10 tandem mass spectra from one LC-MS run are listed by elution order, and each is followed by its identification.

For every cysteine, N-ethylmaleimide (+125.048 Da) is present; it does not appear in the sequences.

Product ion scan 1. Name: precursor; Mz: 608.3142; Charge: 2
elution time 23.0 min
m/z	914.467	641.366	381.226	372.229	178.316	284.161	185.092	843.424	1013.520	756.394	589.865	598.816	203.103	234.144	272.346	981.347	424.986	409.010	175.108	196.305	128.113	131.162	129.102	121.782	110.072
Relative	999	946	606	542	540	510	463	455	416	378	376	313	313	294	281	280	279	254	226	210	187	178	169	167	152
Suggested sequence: TTVASDPTAPAGK (confidence 99%)
Modified residues: none | Elemental formula: C51H86N14O20
Marked peaks:
mz,ion
372.229,y4
641.366,y7
756.394,y8
843.424,y9
914.467,y10
1013.520,y11
203.103,b2
129.102,y1-H2O
185.092,b2-H2O
284.161,b3-H2O
175.108,a2

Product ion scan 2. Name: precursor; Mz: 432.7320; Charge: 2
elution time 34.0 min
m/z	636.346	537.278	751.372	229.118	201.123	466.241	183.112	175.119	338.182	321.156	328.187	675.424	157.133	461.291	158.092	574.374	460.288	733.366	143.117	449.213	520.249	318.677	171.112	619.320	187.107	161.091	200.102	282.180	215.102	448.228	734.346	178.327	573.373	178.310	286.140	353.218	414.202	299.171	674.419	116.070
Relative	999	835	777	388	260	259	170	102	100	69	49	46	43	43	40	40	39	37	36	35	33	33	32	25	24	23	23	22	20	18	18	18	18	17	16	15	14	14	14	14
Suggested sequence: LDVAQYR (confidence 99%)
Modified residues: none | Elemental formula: C38H61N11O12
Marked peaks:
mz,ion
175.119,y1
338.182,y2
466.241,y3
537.278,y4
636.346,y5
318.677,y5++
751.372,y6
229.118,b2
328.187,b3
158.092,y1-NH3
321.156,y2-NH3
448.228,y3-H2O
449.213,y3-NH3
520.249,y4-NH3
619.320,y5-NH3
733.366,y6-H2O
734.346,y6-NH3
201.123,a2
143.117,VA-CO internal
171.112,VA internal
187.107,DV-CO internal
200.102,AQ internal
215.102,DV internal
286.140,DVA internal
299.171,VAQ internal

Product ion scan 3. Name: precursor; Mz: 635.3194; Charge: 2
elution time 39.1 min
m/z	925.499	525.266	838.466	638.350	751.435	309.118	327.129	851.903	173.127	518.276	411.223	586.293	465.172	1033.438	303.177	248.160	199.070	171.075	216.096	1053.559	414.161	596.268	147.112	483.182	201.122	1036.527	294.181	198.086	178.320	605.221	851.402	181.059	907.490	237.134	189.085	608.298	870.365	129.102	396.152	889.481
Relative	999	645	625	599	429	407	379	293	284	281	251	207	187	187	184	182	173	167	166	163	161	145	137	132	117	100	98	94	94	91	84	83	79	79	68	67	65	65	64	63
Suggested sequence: ESQSSLINYTK (confidence 99%)
Modified residues: none | Elemental formula: C54H88N14O21
Marked peaks:
mz,ion
147.112,y1
248.160,y2
411.223,y3
525.266,y4
638.350,y5
751.435,y6
838.466,y7
925.499,y8
1053.559,y9
129.102,y1-H2O
907.490,y8-H2O
1036.527,y9-NH3
518.276,y9-H2O++
199.070,b2-H2O
327.129,b3-H2O
414.161,b4-H2O
189.085,a2
173.127,SL-CO internal
198.086,SQ-H2O internal
201.122,SL internal
216.096,SQ internal

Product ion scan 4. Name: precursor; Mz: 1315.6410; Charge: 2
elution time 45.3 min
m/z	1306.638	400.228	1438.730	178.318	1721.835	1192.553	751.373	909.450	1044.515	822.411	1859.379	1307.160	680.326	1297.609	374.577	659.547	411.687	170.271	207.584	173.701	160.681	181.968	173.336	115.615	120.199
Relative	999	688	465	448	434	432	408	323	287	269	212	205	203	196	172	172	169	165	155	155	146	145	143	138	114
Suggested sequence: EIASAAHAASPADTPGQLASTAPDGPAR (confidence 90%)
Modified residues: none | Elemental formula: C110H176N34O41
Marked peaks:
mz,ion
400.228,y4
1438.730,y15
1721.835,y18
1044.515,y22++
680.326,b7
751.373,b8
822.411,b9
909.450,b10
1192.553,b13
1306.638,p-H2O++

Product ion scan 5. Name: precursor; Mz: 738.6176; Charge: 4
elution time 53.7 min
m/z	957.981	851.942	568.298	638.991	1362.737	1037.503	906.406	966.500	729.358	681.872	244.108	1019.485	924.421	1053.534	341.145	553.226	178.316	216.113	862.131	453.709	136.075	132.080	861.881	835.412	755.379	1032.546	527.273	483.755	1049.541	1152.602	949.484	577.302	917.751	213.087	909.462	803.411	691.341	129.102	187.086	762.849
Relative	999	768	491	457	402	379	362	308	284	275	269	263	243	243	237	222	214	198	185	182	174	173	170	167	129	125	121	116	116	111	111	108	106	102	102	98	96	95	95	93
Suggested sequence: APNHASTSASLPDPQDPIVSPTVEHEVR (confidence 90%)
Modified residues: none | Elemental formula: C126H199N37O45
Marked peaks:
mz,ion
966.500,y8
483.755,y8++
1053.534,y9
527.273,y9++
1152.602,y10
1362.737,y12
681.872,y12++
803.411,y14++
851.942,y15++
568.298,y15+++
909.462,y16++
957.981,y17++
638.991,y17+++
924.421,b10
1037.503,b11
949.484,y8-NH3
906.406,b10-H2O
453.709,b10-H2O++
1019.485,b11-H2O
213.087,PD internal
341.145,DPQ internal
553.226,PDPQD internal

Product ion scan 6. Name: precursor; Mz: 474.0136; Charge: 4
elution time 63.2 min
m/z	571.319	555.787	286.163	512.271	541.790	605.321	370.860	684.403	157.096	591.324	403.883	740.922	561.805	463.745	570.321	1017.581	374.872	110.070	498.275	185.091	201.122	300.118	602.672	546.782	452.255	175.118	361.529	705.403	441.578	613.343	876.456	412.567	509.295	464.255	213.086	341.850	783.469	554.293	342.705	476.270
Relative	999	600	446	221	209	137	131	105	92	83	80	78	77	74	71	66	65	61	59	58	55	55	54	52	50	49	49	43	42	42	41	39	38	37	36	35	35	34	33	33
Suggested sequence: SPDLAALHAPHVLPGIER (confidence 99%)
Modified residues: none | Elemental formula: C85H137N25O24
Marked peaks:
mz,ion
175.118,y1
571.319,y5
286.163,y5++
684.403,y6
342.705,y6++
783.469,y7
1017.581,y9
509.295,y9++
613.343,y11++
705.403,y13++
740.922,y14++
570.321,y16+++
602.672,y17+++
185.091,b2
300.118,b3
876.456,b9
555.787,b11++
370.860,b11+++
605.321,b12++
403.883,b12+++
441.578,b13+++
554.293,y5-NH3
452.255,y8-NH3++
546.782,b11-H2O++
157.096,a2
213.086,PD internal
110.070,imm H

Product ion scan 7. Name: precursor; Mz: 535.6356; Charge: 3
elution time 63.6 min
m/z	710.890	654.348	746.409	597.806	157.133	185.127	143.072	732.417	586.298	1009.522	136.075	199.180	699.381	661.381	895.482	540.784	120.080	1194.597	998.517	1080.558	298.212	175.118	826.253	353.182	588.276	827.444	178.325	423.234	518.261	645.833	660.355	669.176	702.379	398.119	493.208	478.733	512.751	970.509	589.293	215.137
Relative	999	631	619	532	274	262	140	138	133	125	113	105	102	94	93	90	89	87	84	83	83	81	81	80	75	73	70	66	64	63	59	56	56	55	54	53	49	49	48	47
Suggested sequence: LALLNANYAMNRLK (confidence 99%)
Modified residues: none | Elemental formula: C71H121N21O19S
Marked peaks:
mz,ion
661.381,y5
732.417,y6
895.482,y7
1009.522,y8
1080.558,y9
540.784,y9++
1194.597,y10
597.806,y10++
654.348,y11++
710.890,y12++
746.409,y13++
185.127,b2
298.212,b3
589.293,y10-NH3++
645.833,y11-NH3++
702.379,y12-NH3++
157.133,a2
136.075,imm Y

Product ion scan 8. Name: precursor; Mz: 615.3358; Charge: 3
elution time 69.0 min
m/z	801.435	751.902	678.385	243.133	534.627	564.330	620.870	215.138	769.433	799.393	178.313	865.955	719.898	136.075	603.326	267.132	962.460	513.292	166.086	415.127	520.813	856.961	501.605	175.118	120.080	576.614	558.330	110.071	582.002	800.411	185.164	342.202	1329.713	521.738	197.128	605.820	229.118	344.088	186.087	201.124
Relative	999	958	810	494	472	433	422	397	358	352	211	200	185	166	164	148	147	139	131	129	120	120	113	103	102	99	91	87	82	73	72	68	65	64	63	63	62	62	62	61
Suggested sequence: LEVM[Oxidation]DISPVLAESIRR (confidence 99%)
Modified residues: oxidation on M4 | Elemental formula: C79H138N22O26S
Marked peaks:
mz,ion
175.118,y1
520.813,y9++
564.330,y10++
620.870,y11++
678.385,y12++
751.902,y13++
501.605,y13+++
801.435,y14++
534.627,y14+++
865.955,y15++
243.133,b2
342.202,b3
719.898,y13-CH4SO++
769.433,y14-CH4SO++
215.138,a2
197.128,PV internal
201.124,IS internal
229.118,EV internal

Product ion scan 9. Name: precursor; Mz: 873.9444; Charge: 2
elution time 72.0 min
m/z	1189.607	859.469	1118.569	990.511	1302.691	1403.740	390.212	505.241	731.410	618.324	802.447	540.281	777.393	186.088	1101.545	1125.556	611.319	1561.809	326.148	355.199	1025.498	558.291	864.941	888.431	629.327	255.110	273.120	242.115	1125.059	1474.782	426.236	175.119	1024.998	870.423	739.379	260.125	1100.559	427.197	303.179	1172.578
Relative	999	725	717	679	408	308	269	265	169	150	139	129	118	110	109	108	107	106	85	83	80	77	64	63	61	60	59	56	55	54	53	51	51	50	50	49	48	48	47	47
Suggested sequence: GQSATLAQMGALIDSGAR (confidence 99%)
Modified residues: none | Elemental formula: C71H123N23O26S | Protein: Exocyst complex protein EXO70 (FGENESH: predicted gene_3.555, A0A0K3CBH8)
Marked peaks:
mz,ion
175.119,y1
303.179,y3
390.212,y4
505.241,y5
618.324,y6
731.410,y7
802.447,y8
859.469,y9
990.511,y10
1118.569,y11
1189.607,y12
1302.691,y13
1403.740,y14
1474.782,y15
1561.809,y16
186.088,b2
273.120,b3
558.291,b6
629.327,b7
888.431,b9
1100.559,y11-H2O
1101.545,y11-NH3
1172.578,y12-NH3
255.110,b3-H2O
326.148,b4-H2O
427.197,b5-H2O
540.281,b6-H2O
611.319,b7-H2O
739.379,b8-H2O
870.423,b9-H2O
864.941,p-H2O++
242.115,SAT-H2O internal
260.125,SAT internal

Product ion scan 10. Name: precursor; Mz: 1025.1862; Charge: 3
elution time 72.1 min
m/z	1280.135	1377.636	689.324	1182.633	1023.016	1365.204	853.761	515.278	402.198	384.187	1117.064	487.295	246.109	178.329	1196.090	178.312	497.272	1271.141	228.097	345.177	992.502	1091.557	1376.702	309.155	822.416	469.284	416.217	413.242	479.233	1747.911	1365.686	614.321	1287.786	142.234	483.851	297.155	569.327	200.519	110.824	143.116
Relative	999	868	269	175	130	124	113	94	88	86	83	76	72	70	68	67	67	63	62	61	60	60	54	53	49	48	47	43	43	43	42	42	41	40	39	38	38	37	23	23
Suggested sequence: SSAVGLPASASTPSLSALVPPHDDTTPTSPGR (confidence 90%)
Modified residues: none | Elemental formula: C131H213N37O48
Marked peaks:
mz,ion
416.217,y4
614.321,y6
1377.636,y13
689.324,y13++
1023.016,y20++
1117.064,y22++
1196.090,y24++
1280.135,y26++
1365.204,y28++
246.109,b3
345.177,b4
402.198,b5
515.278,b6
822.416,y16-NH3++
1271.141,y26-H2O++
228.097,b3-H2O
384.187,b5-H2O
497.272,b6-H2O
569.327,PSLSAL internal

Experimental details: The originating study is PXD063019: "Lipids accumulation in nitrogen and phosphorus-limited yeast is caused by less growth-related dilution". Species listed for the study: Yarrowia lipolytica and Rhodotorula toruloides. Experimental condition: strain: IFO0880; material: cells; method: label-free data-dependent acquisition, Orbitrap Fusion Lumos. Proteolysis was carried out with trypsin. Fragmentation | HCD.